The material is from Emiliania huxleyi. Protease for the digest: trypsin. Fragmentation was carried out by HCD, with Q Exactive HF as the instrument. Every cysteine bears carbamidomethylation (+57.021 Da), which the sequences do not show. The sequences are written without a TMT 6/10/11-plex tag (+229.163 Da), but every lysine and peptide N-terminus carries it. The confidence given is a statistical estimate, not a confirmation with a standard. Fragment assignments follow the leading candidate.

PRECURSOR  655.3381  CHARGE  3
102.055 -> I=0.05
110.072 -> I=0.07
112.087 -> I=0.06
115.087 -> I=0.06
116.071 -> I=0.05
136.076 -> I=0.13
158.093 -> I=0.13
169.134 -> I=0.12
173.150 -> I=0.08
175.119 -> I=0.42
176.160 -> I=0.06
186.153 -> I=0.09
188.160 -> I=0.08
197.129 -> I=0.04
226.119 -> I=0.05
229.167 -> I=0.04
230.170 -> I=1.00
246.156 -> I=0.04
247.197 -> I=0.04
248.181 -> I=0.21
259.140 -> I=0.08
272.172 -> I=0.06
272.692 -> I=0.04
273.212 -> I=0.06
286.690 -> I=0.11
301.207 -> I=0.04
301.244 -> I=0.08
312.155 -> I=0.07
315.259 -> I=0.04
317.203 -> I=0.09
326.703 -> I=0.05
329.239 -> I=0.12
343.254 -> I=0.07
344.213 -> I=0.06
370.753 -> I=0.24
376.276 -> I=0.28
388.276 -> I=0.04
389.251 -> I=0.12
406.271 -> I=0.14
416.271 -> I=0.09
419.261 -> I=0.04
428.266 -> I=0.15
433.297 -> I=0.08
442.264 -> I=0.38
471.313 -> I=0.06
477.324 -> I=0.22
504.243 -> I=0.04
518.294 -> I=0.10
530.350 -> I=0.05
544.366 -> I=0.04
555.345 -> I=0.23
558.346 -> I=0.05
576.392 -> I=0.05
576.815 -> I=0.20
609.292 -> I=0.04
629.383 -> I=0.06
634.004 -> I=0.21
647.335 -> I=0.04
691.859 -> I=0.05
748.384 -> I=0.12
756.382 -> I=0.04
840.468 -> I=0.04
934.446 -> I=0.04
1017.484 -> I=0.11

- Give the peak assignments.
  y1 (175.12); y3 (389.25); y4 (518.29); y5 (647.34); y6 (748.38); y8 (934.45); b1 (329.24); b2 (416.27); b3 2+ (286.69); b6 2+ (442.26); y1-NH3 (158.09); y2-NH3 (259.14); y9-CH4SO (1017.48); b3-NH3 (555.35); b4-NH3 2+ (326.70); a1 (301.24); a2 (388.28); prec-CH4SO 3+ (634.00); PVD internal (312.16); E immonium (102.06); R-NH3 immonium (112.09); whole tag (230.17)

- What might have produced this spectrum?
  VSRPVDM[+15.9949]ADTEELTR
Reliability: 0.99